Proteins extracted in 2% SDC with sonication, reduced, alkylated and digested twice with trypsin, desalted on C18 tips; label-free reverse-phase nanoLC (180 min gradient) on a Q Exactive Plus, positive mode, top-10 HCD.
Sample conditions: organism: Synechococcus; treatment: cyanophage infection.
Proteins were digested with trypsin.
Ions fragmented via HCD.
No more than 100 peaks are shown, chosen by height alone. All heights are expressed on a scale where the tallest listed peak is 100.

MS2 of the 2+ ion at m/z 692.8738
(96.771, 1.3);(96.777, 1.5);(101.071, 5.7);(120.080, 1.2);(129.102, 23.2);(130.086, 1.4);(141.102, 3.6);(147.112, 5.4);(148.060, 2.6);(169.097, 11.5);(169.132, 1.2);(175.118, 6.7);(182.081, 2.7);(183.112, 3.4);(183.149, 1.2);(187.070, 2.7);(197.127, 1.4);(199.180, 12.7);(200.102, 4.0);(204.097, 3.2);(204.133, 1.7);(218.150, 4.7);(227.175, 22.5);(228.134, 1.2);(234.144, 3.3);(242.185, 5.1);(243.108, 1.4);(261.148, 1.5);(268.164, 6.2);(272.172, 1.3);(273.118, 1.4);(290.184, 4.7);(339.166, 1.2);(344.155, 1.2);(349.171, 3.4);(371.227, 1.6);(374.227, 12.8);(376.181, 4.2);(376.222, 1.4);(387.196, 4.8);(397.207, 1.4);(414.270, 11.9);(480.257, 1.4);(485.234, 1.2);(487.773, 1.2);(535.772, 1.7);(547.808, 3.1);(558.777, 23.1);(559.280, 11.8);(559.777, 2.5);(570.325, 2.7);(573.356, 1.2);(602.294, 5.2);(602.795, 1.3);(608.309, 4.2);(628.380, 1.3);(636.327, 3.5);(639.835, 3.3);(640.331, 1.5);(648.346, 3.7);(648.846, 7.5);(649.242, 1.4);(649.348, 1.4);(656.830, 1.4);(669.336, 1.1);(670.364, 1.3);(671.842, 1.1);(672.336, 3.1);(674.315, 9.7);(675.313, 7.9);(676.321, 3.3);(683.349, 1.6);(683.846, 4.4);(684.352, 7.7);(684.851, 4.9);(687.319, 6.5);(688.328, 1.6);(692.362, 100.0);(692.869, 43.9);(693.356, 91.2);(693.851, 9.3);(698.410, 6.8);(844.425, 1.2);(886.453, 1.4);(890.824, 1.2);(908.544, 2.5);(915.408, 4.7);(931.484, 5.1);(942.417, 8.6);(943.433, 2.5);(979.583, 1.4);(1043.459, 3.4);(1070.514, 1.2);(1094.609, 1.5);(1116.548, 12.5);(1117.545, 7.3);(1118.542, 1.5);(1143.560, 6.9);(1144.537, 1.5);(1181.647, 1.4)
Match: IKEQAKPIADSNA (confidence 99%)
Precursor mass error: -2.0 ppm
Explained intensity: 19%
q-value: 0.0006
Neutral mass: 1383.733 Da
Termini: one end was not made by the enzyme
Residues the ladder does not order: P7-I8
Peak labels: 692.87: p++ | 684.35: p-NH3++ | 1143.56: y11 | 698.41: b6 | 687.32: y7 | 101.07: imm. Q | 242.19: b2 | 684.85: p-NH3++ isotope | 648.35: b12++ | 636.33: y12++ | 639.84: b12-NH3++ | 204.10: y2 | 547.81: b10++ | 187.07: y2-NH3 | 570.33: b5 | 908.54: b8 | 371.23: b3 | 688.33: y7 isotope | 640.33: b12-NH3++ isotope | 1094.61: b10 | 979.58: b9 | 886.45: y9 | 1181.65: b11 | 273.12: y3-H2O